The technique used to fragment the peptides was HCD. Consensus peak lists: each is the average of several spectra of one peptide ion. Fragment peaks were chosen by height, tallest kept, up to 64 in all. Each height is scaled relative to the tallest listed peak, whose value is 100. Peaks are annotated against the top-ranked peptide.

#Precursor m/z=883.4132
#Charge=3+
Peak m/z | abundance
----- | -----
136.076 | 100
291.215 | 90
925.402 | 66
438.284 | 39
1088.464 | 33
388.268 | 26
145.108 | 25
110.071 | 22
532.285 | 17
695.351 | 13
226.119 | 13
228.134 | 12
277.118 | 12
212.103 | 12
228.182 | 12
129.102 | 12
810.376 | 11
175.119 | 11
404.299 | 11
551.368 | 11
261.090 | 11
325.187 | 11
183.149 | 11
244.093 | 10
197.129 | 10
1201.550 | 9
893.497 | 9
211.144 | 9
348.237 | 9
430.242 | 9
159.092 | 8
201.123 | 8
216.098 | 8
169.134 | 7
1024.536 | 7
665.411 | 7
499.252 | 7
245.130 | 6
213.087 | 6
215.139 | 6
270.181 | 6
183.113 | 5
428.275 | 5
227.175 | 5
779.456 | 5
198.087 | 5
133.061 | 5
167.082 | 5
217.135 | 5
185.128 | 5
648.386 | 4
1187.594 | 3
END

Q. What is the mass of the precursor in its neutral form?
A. 2647.218 Da, where the mass equals 3 times (m/z − 1.00728).

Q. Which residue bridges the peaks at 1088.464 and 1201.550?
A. The gap amounts to 113.086; the matching residue is leucine or isoleucine (L/I) at residue mass 113.084.

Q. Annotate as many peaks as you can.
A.
y1 +K[iTRAQ4plex]	291.215
y2 +F	438.284
y3 +L	551.368
y4 +N	665.411
y5 +N	779.456
y6 +N	893.497
y7 +M	1024.536
y8 +Y	1187.594
b4	532.285
b5 +Y	695.351
b6 +D	810.376
b7 +D	925.402
b8 +Y	1088.464
b9 +I	1201.550
y4-NH3	648.386
int(IM-CO)	217.135
int(NL)	228.134
int(IM)	245.130
int(ME)	261.090
Y immonium	136.076
intact tag	145.108

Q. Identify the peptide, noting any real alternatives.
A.
* [iTRAQ4plex]-VSSNYDDYIMEYMNNNLFK[iTRAQ4plex], very high, 99%

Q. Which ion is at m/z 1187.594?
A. The peak at m/z 1187.594 is y8: the last 8 residues (YMNNNLFK), charge 1+.

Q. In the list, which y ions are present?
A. y1, y2, y3, y4, y5, y6, y7 and y8.

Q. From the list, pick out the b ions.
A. b4, b5, b6, b7, b8 and b9.